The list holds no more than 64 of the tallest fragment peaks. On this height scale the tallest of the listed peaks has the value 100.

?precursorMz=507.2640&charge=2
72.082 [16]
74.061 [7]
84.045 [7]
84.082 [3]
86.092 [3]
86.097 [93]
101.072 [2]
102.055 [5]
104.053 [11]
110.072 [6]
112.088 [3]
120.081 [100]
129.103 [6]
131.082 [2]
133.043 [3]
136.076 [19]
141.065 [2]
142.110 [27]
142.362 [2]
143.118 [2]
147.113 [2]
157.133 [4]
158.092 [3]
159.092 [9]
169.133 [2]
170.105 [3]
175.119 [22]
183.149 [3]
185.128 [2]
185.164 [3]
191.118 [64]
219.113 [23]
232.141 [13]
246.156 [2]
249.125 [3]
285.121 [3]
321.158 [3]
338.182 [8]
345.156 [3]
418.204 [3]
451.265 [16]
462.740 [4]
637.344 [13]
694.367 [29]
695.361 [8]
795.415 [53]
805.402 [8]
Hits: {"AFTGWLYR": "near certain, 99%"}
PTMs: none | Elemental formula: C50H68N12O11 | Protein: Metal-dependent carboxypeptidase (Pden_3700, A1B8C3) | Residues: 300-307 | Taxon: Paracoccus denitrificans | Measured neutral mass: 1012.513 Da
Peak annotations:
120.081,imm(F)
86.097,imm(L/I)
191.118,a2
795.415,y6
694.367,y5
219.113,b2
175.119,y1
136.076,imm(Y)
451.265,y3
637.344,y4
159.092,imm(W)
338.182,y2
74.061,imm(T)
462.740,y7-18(2+)
345.156,internal-TGW
249.125,internal-FT
158.092,y1-17
321.158,y2-17
112.088,imm(R-17)

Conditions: In terms of species, the sample is from Paracoccus denitrificans PD1222. The sample: strain: PD1222; material: cells; time: mid-exponential phase; extract: SDS lysate, tryptic peptides (SP3). Digestion was done with trypsin. Instrument of acquisition: Q Exactive.